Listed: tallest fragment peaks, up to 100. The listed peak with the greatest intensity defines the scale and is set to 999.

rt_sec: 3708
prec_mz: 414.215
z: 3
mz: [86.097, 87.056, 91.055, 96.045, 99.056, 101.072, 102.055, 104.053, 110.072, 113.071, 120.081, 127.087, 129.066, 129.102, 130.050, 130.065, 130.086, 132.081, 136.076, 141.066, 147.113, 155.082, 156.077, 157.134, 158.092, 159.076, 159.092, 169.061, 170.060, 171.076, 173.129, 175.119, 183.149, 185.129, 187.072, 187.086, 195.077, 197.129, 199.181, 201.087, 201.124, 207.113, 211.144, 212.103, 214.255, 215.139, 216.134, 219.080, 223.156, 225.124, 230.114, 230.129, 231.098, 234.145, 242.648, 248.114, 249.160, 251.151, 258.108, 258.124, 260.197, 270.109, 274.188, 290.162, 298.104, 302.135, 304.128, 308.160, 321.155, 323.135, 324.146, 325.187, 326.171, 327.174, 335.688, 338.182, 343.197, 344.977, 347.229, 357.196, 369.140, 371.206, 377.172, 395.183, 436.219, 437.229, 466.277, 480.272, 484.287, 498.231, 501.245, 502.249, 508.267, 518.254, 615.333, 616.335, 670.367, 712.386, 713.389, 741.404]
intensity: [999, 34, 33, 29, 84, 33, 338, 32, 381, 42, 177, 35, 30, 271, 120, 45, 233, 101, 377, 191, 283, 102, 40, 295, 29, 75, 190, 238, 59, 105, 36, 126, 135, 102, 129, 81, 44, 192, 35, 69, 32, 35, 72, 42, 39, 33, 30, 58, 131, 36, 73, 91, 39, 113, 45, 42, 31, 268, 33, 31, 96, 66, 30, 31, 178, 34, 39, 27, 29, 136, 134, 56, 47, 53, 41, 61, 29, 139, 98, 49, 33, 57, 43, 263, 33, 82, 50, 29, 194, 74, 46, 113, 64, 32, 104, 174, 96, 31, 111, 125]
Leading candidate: EGEAIAWHLSK
Probability: 0.99
Modified residues: none
Formula: C56H85N15O17
Calculated monoisotopic mass: 1239.6248 Da
Cleavages seen: 7 of 10
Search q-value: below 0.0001
Observed mass: 1239.623 Da
Order not fixed by the main ion series: E1-G2, E3-I5
Ions assigned: 86.097: L/I immonium | 110.072: H immonium | 102.055: a1 | 147.113: y1 | 129.102: y1-H2O | 395.183: int AWH | 169.061: b2-H2O | 130.086: y1-NH3 | 484.287: y4 | 159.092: W immonium | 298.104: b3-H2O | 187.072: b2 | 741.404: y6 | 234.145: y2 | 347.229: y3 | 670.367: y5 | 437.229: int WHL | 159.076: a2 | 508.267: int IAWH | 338.182: int HLS | 371.206: y6(2+) | 327.174: y5-NH3(2+) | 466.277: y4-H2O | 242.648: y4(2+) | 335.688: y5(2+) | 258.108: int GEA | 369.140: b4-H2O | 216.134: y2-H2O

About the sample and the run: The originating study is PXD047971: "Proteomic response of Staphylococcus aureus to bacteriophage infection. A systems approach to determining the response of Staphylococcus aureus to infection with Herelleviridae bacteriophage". This one is from Staphylococcus aureus. The study asks how a phage-resistant clinical Staphylococcus aureus strain of sequence type 239 responds to infection with a Herelleviridae phage. Exponential cultures were either infected with phage vB_SauM-515A1 at MOI 10 or left uninfected for 30 min, in three biological replicates, and analysed by proteomics alongside transcriptomics. Digestion enzyme: trypsin. The mass spectrometer was Q Exactive HF.